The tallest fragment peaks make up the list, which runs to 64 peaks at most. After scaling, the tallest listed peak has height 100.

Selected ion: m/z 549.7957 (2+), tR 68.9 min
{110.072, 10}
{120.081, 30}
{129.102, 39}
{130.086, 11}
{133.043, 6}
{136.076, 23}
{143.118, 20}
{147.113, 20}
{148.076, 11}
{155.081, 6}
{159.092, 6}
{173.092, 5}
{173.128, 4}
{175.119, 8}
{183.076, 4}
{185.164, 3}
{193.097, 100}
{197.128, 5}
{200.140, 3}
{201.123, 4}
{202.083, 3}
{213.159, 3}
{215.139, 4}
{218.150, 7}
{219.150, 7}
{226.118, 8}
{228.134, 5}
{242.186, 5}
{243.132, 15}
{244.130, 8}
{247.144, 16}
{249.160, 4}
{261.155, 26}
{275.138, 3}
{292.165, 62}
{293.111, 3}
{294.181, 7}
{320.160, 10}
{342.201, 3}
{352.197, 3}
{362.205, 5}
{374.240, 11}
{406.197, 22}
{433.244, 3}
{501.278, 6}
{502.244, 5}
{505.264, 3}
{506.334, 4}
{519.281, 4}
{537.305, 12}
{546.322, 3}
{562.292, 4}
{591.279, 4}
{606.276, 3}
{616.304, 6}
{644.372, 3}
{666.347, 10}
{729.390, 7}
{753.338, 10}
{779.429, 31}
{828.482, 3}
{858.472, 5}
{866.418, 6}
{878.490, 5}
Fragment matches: [(129.102, "y1-H2O"), (130.086, "y1-NH3"), (136.076, "immonium Y"), (147.113, "y1"), (185.164, "internal VI-CO"), (193.097, "a1"), (200.140, "internal IN-CO"), (213.159, "internal VI"), (215.139, "internal IE-CO"), (228.134, "internal IN"), (243.132, "internal IE"), (244.130, "y2-NH3"), (261.155, "y2"), (292.165, "a2"), (293.111, "internal EY"), (320.160, "b2"), (342.201, "internal VIE"), (374.240, "y3"), (406.197, "internal IEY"), (433.244, "b3"), (505.264, "internal VIEY"), (519.281, "internal IEYI"), (537.305, "y4"), (562.292, "b4"), (666.347, "y5"), (779.429, "y6"), (878.490, "y7")]
Proposed sequence: (cam)-YVIEYINK, 0.90
Elemental formula: C52H79N11O15; Calculated mass: 1097.5757 Da; Explained intensity: 64%; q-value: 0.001; Precursor neutral mass: 1097.577 Da

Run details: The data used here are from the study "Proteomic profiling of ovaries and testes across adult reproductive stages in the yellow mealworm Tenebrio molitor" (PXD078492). Source species: Tenebrio molitor. The study profiles the proteomes of adult yellow mealworm gonads to follow reproductive ageing. Ovaries and testes were taken from one eclosion cohort at 1, 20 and 50 days after eclosion: newly emerged adults, peak oviposition and post-peak. Sample details: material: ovary; time: 1 days post-eclosion. Proteins were cut into peptides with trypsin. Instrument: Q Exactive HF, HCD.